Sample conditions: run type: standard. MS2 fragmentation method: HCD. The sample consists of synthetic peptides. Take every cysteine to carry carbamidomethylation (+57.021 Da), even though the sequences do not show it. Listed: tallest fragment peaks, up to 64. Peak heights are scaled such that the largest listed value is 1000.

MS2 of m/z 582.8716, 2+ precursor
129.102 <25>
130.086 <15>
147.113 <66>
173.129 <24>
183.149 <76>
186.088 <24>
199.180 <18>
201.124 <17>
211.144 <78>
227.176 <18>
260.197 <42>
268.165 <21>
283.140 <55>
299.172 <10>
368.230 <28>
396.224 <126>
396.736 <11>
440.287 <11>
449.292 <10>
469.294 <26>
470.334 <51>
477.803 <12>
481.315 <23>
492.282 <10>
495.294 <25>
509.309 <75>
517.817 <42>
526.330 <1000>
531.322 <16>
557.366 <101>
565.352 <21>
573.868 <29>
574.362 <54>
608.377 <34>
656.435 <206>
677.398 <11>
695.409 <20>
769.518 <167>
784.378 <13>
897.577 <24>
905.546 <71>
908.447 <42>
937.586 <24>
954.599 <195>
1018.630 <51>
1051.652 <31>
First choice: LPGQIVSPLLK - 99%
Modifications: none
Chemical formula: C55H97N13O14
Mass error: +0.7 ppm
Cleavages seen: 9 of 10
Neutral mass: 1163.729 Da
Ion assignments: y10(2+) 526.330; y6 656.435; y9 954.599; y7 769.518; b4 396.224; y5 557.366; b2 211.144; a2 183.149; b5 509.309; b9 905.546; y1 147.113; int PGQ 283.140; precursor-17(2+) 574.362; y4 470.334; b10 1018.630; y10-17(2+) 517.817; y2 260.197; b6 608.377; y10 1051.652; precursor-18(2+) 573.868; a4 368.230; y9-17(2+) 469.294; y1-18 129.102; int PGQIV 495.294; y8 897.577; int GQ 186.088; a5 481.315; b3 268.165; b7 695.409; int LL 227.176; int LL-28 199.180; y1-17 130.086; y9(2+) 477.803; b7-18 677.398; y8-18(2+) 440.287; b5-17 492.282; int GQI 299.172; y8(2+) 449.292